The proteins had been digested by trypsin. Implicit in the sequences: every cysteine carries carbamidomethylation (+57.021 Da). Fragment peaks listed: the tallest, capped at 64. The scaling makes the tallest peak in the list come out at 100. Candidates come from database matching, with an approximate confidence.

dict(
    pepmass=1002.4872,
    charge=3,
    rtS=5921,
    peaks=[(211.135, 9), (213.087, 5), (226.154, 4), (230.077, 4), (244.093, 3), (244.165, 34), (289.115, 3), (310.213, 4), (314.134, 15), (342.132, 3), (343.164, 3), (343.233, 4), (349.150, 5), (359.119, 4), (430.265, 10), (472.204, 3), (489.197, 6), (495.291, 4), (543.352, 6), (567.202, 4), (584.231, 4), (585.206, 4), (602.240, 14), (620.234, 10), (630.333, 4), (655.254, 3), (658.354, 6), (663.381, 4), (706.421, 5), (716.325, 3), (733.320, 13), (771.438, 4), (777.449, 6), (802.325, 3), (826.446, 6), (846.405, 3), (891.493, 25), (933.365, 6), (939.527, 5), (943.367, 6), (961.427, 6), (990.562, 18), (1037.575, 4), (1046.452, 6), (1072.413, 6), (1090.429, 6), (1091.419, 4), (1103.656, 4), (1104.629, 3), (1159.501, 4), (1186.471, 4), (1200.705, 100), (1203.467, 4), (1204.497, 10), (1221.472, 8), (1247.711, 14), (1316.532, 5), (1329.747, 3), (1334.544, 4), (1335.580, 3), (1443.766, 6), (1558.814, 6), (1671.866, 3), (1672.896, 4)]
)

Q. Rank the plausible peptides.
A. SSNPDTPDEFMIIDNEPLVNAYISVPK
Chance of being right: 99%

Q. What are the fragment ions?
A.
ion	m/z
y11+	1200.705
y2+	244.165
y8+	891.493
y9+	990.562
internal PDT	314.134
b6+	602.240
internal PDEFMI	733.320
y4+	430.265
b11+	1221.472
y7+	777.449
b10+	1090.429
y14+	1558.814
b10-H2O+	1072.413
y13+	1443.766
b9+	943.367
y5+	543.352
internal PLVNAY	658.354
internal PDEF	489.197
b12-H2O+	1316.532
y6+	706.421
internal NAY	349.150
internal PD	213.087
b6-H2O+	584.231
internal PLVNA	495.291
b6-NH3+	585.206
y2-H2O+	226.154
b12+	1334.544
internal DNE	359.119
internal DN	230.077
internal PLV	310.213
y10+	1103.656
y3+	343.233
b11-H2O+	1203.467
y12+	1329.747
internal PDTPDE	655.254
internal IDNE	472.204
y15+	1671.866
internal IDN	343.164
internal NE	244.093
internal PDE	342.132
b3+	289.115